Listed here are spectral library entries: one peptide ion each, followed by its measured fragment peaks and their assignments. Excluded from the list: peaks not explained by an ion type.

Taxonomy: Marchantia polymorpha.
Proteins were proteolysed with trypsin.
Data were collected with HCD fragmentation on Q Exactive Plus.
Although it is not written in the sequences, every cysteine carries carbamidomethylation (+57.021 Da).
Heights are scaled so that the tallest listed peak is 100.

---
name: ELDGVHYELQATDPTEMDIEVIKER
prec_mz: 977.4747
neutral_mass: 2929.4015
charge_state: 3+
peak_mz: [101.071, 110.072, 171.113, 175.119, 181.097, 199.107, 215.139, 242.149, 243.133, 304.161, 310.139, 328.149, 397.173, 432.256, 443.771, 501.285, 545.340, 566.803, 574.216, 592.783, 628.300, 631.324, 633.298, 644.408, 651.310, 681.849, 721.373, 727.333, 730.375, 736.335, 773.450, 787.889, 814.370, 838.414, 873.931, 886.534, 925.401, 943.416, 971.475, 1001.560, 1038.490, 1056.497, 1132.603, 1140.550, 1166.546, 1184.554, 1209.090, 1255.598, 1261.642, 1338.636, 1356.637, 1362.693, 1453.654, 1459.744, 1471.670, 1574.779, 1675.822]
I: [8, 5, 9, 17, 8, 10, 11, 5, 5, 8, 10, 10, 5, 17, 12, 5, 18, 10, 14, 8, 7, 10, 5, 16, 12, 8, 10, 7, 100, 5, 28, 17, 12, 8, 6, 20, 12, 12, 21, 35, 7, 20, 35, 6, 7, 20, 11, 15, 20, 7, 10, 13, 12, 40, 42, 10, 5]
label: ["imm(Q)", "imm(H)", "PT-CO internal", "y1", "PT-H2O internal", "PT internal", "a2", "LQ internal", "b2", "y2", "PTE-H2O internal", "PTE internal", "b4-H2O", "y3", "y7^2+", "y8^2+", "y4", "y9^2+", "PTEMD internal", "b10^2+", "b11^2+", "y10^2+", "b6-H2O", "y5", "b6", "y11^2+", "y12-H2O^2+", "b13-H2O^2+", "y12^2+", "b13^2+", "y6", "y13^2+", "b7", "y14^2+", "y15^2+", "y7", "b8-H2O", "b8", "precursor-H2O^3+", "y8", "b9-H2O", "b9", "y9", "y19^2+", "b10-H2O", "b10", "y20^2+", "b11", "y10", "b12-H2O", "b12", "y11", "b13-H2O", "y12", "b13", "y13", "y14"]
Est. probability: 0.99

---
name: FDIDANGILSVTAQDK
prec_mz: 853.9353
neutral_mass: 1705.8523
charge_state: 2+
peak_mz: [120.081, 129.102, 130.086, 147.112, 183.111, 186.087, 187.070, 201.122, 229.117, 235.107, 244.092, 262.139, 263.101, 285.155, 300.155, 344.145, 372.187, 376.184, 390.197, 461.234, 491.211, 562.282, 661.349, 733.307, 748.383, 846.386, 861.465, 974.543, 1031.571, 1145.615, 1216.634, 1314.654, 1331.659]
I: [78, 26, 11, 28, 10, 15, 14, 37, 37, 19, 11, 17, 52, 11, 16, 16, 11, 11, 11, 26, 20, 52, 20, 9, 69, 14, 100, 20, 49, 33, 26, 9, 27]
label: ["imm(F)", "y1-H2O", "y1-NH3", "y1", "LS-H2O internal", "AN internal", "DA internal", "LS internal", "DI internal", "a2", "QD internal", "y2", "b2", "NGI internal", "IDA internal", "DID internal", "y3-H2O", "b3", "y3", "y4", "b4", "y5", "y6", "b7", "y7", "b8", "y8", "y9", "y10", "y11", "y12", "y13-NH3", "y13"]
Est. probability: 0.99

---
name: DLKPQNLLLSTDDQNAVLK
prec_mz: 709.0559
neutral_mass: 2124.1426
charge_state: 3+
peak_mz: [101.071, 129.102, 147.112, 201.123, 229.118, 260.196, 348.686, 405.227, 453.244, 696.365, 787.428, 809.450, 902.455, 922.535, 1003.506, 1072.523, 1090.534, 1203.609]
I: [27, 100, 50, 93, 57, 32, 25, 34, 22, 64, 24, 62, 45, 54, 29, 37, 71, 37]
label: ["imm(Q)", "y1-H2O", "y1", "a2", "b2", "y2", "b6^2+", "b7^2+", "PQNL internal", "b6", "y7", "b7", "y8", "b8", "y9", "y10-H2O", "y10", "y11"]
Est. probability: 0.99